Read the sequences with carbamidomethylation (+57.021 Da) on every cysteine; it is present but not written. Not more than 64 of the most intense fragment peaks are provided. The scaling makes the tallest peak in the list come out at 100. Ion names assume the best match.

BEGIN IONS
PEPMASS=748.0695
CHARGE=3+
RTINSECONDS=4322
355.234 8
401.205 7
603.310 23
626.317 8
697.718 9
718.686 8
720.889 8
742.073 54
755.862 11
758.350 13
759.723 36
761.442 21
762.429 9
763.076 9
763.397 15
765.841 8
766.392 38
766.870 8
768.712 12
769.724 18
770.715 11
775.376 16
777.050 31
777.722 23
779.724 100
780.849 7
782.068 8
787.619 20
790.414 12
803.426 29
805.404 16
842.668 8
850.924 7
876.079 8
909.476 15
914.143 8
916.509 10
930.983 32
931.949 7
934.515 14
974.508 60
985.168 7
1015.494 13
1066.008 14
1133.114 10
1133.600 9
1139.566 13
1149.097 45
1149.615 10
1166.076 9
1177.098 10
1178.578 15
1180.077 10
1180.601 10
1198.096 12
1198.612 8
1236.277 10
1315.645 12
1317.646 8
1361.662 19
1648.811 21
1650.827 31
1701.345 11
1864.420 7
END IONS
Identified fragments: 355.23 [b4]; 603.31 [y5]; 742.07 [precursor-H2O+++]; 803.43 [y7]; 916.51 [y8]
What it could be:
1) IGALIETPEPYAALTVEEAVR 0.60

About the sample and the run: The material is from Cuniculiplasma divulgatum. The sample: strain: S5 (JCM 30642T); material: cells; medium: modified DSMZ medium 88. Digestion: trypsin.